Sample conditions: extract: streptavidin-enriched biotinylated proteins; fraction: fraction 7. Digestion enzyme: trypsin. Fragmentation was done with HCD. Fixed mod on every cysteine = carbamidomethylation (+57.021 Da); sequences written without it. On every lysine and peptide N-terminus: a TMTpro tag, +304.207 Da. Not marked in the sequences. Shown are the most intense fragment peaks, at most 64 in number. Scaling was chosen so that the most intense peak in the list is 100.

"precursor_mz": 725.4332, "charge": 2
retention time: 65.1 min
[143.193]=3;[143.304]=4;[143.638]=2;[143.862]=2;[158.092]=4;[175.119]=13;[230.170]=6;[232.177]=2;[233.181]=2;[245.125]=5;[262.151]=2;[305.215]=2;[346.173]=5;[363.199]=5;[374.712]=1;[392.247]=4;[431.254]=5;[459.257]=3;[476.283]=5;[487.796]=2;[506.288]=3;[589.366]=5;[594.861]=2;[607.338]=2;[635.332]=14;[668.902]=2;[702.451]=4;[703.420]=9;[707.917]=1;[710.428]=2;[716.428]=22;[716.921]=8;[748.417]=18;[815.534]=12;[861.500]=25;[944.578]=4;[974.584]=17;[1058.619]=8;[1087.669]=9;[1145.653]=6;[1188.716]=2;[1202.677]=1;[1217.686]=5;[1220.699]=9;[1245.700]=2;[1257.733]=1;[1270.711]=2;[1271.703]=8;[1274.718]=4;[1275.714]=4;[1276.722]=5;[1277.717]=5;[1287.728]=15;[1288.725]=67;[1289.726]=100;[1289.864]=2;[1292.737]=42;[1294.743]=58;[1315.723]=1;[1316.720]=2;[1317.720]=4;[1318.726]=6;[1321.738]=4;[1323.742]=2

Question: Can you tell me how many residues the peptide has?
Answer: It has 10 residues.

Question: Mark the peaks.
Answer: 175.119: y1 +R | 262.151: y2 +S | 363.199: y3 +T | 476.283: y4 +L | 589.366: y5 +L | 702.451: y6 +L | 815.534: y7 +L | 944.578: y8 +E | 1058.619: y9 +N | 392.247: b1 +S | 506.288: b2 +N | 635.332: b3 +E | 748.417: b4 +L | 861.500: b5 +L | 974.584: b6 +L | 1087.669: b7 +L | 1188.716: b8 +T | 158.092: y1-NH3 | 245.125: y2-NH3 | 346.173: y3-NH3 | 459.257: y4-NH3 | 1257.733: b9-H2O | 607.338: a3 | 716.428: precursor-H2O 2+ | 716.921: precursor-NH3 2+ | 305.215: cleaved tag

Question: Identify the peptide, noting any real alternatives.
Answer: SNELLLLTSR (prob. 99%)